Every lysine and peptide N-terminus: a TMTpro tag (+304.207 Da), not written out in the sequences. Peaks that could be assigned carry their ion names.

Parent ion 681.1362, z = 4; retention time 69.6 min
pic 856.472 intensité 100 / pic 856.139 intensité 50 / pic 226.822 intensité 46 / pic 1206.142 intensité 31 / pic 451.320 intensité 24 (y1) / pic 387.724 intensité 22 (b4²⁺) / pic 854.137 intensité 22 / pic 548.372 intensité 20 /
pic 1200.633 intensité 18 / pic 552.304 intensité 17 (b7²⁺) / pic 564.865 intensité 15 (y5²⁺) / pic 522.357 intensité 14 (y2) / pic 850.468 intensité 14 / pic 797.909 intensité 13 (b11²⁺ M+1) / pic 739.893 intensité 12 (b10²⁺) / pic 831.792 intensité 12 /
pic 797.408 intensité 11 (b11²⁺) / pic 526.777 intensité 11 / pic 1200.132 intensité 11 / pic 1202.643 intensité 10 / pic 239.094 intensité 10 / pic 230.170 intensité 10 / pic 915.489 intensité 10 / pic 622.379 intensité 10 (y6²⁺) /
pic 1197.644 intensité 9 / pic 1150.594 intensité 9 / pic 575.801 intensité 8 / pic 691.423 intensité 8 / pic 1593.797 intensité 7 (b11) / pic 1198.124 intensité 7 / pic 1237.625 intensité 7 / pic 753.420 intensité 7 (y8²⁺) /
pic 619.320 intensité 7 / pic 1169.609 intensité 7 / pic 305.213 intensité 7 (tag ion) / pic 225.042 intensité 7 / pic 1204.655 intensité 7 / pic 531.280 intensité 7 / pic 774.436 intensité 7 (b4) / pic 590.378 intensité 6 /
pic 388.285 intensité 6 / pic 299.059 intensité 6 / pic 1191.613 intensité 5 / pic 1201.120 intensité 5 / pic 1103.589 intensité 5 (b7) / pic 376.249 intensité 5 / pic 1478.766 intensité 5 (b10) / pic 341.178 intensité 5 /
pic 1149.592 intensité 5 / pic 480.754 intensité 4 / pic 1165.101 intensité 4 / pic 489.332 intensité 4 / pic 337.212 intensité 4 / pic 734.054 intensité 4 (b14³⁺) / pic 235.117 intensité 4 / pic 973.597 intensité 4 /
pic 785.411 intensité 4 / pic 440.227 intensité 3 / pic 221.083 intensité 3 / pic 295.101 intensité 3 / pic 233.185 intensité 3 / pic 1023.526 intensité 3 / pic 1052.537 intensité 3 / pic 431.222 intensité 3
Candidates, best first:
1) TRPDLSEIFDDSSKAK | 90%
Modifications: only the fixed ones | Formula: C101[13C]21H200N24[15N]6O38 | Calculated mass: 2720.5166 Da | Explained intensity: 25% | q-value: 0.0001

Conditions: Peptides were generated by digestion with trypsin. The mass spectrometer used for acquisition was Orbitrap Fusion Lumos.